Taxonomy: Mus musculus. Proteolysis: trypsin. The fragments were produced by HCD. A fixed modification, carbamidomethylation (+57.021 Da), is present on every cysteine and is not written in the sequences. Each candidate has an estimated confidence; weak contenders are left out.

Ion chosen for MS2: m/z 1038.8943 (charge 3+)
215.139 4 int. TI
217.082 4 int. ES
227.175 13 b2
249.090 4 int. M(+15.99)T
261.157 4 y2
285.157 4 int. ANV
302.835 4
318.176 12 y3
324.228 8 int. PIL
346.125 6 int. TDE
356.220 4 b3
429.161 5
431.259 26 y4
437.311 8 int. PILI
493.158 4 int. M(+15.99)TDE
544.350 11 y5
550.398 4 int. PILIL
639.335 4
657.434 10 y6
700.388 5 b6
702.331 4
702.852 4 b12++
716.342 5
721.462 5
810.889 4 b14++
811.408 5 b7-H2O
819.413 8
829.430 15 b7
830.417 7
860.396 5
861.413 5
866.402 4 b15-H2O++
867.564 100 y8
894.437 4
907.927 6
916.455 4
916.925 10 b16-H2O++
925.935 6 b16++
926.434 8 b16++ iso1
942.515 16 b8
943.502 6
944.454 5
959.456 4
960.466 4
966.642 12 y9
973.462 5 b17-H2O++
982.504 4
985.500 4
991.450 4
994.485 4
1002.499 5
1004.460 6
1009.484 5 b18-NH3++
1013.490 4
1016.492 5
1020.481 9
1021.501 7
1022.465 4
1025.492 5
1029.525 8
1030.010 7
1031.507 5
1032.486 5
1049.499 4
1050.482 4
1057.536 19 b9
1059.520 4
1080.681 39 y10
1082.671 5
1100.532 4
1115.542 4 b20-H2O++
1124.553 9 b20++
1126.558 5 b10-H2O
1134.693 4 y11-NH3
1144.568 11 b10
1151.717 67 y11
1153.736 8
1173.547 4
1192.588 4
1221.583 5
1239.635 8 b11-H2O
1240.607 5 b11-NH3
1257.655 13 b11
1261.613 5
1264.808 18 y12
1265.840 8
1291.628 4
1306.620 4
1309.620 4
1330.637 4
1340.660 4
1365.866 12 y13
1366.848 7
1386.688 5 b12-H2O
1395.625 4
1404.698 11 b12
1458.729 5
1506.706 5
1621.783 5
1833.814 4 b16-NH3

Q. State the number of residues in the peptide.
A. 28 amino acid residues.

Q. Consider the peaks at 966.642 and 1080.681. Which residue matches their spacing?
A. Gap: 114.039 | Match: asparagine (N) | Residue mass: 114.043

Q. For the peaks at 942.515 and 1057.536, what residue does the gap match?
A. gap=115.021; residue=aspartate (D); residue mass=115.027

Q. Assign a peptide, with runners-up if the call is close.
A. LLESKEELDSLM(+15.99)TDETIANVPILILGNK - 90%

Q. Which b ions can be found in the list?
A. b2, b3, b6, b7, b8, b9, b10, b11, b12, b14, b16 and b20.

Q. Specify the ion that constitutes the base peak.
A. You are looking at y8 at m/z 867.564, which corresponds to the last 8 residues (PILILGNK), charge 1+.